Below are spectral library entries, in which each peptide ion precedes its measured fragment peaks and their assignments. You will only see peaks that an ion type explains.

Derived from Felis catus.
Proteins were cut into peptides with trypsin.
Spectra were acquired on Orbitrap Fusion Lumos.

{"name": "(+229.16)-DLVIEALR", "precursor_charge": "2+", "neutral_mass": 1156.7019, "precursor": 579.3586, "peakList": {"230.17": [1.000, "tag ion"], "175.12": [0.715, "y1"], "458.28": [0.496, "b2"], "557.35": [0.395, "b3"], "870.51": [0.389, "b6"], "345.20": [0.386, "b1"], "813.52": [0.372, "y7"], "601.37": [0.266, "y5"]}}
Estimated probability: 95%

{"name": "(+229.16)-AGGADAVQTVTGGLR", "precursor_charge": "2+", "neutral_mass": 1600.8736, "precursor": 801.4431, "peakList": {"1001.57": [1.000, "y10"], "230.17": [0.940, "tag ion"], "601.31": [0.863, "b5"], "1301.68": [0.753, "y14"], "771.42": [0.650, "b7"], "672.35": [0.504, "b6"], "175.12": [0.411, "y1"], "301.21": [0.409, "b1"], "273.21": [0.276, "a1"], "899.47": [0.270, "b8"], "792.44": [0.265, "prec-H2O++"], "1314.68": [0.238, "b13"], "982.52": [0.231, "b9-H2O"], "358.23": [0.187, "b2"], "1116.60": [0.168, "y11"], "385.22": [0.138, "y4-NH3"]}}
Estimated probability: 99%

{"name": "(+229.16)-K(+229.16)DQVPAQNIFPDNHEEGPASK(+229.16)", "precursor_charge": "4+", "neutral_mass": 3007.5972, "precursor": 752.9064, "peakList": {"670.39": [1.000, "b8++"], "726.93": [0.614, "b9++"], "351.73": [0.566, "b2++"], "465.30": [0.533, "b4++"], "817.46": [0.518, "y6"], "688.42": [0.469, "y5"], "613.37": [0.468, "b7++"], "929.58": [0.435, "b4"], "800.47": [0.414, "b10++"], "946.50": [0.401, "y7"], "415.76": [0.357, "b3++"], "549.34": [0.329, "b6++"], "631.40": [0.312, "y4"], "230.17": [0.285, "tag ion"], "705.34": [0.254, "y11++"], "110.07": [0.251, "Imm-H"], "778.88": [0.228, "y12++"], "376.28": [0.219, "y1"], "774.40": [0.163, "b16+++"], "463.31": [0.154, "y2"], "1409.69": [0.153, "y11"], "702.45": [0.149, "b2"], "963.52": [0.138, "b13++"], "542.28": [0.112, "y8++"], "731.39": [0.110, "b15+++"], "928.49": [0.108, "y7-H2O"], "696.84": [0.105, "y11-NH3++"], "327.13": [0.102, "internal PDN"], "120.08": [0.074, "Imm-F"]}}
Estimated probability: 99%

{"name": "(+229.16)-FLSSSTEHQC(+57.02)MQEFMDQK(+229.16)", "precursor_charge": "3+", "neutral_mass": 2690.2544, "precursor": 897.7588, "peakList": {"981.51": [1.000, "b7"], "230.17": [0.987, "tag ion"], "110.07": [0.621, "Imm-H"], "504.33": [0.585, "y2"], "623.82": [0.574, "b9++"], "703.83": [0.424, "b10++"], "376.28": [0.399, "y1"], "750.40": [0.296, "y4"], "852.47": [0.250, "b6"], "377.24": [0.244, "b1"], "1118.56": [0.234, "b8"], "1026.51": [0.231, "y6"], "834.46": [0.218, "b6-H2O"], "559.79": [0.203, "b8++"], "963.49": [0.175, "b7-H2O"], "619.36": [0.174, "y3"], "953.51": [0.146, "a7"], "487.31": [0.134, "y2-NH3"], "120.08": [0.127, "Imm-F"], "833.37": [0.114, "b12++"], "1100.56": [0.107, "b8-H2O"], "769.35": [0.102, "b11++"], "101.07": [0.070, "Imm-Q"]}}
Estimated probability: 99%

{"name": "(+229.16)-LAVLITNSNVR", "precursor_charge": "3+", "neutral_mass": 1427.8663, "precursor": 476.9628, "peakList": {"513.36": [1.000, "b3"], "626.44": [0.883, "b4"], "690.35": [0.618, "y6"], "589.31": [0.306, "y5"], "414.29": [0.304, "b2"], "803.43": [0.252, "y7"], "230.17": [0.233, "tag ion"], "343.25": [0.181, "b1"], "673.33": [0.102, "y6-NH3"], "485.36": [0.102, "a3"], "475.26": [0.094, "y4"], "175.12": [0.083, "y1"], "388.23": [0.069, "y3"]}}
Estimated probability: 99%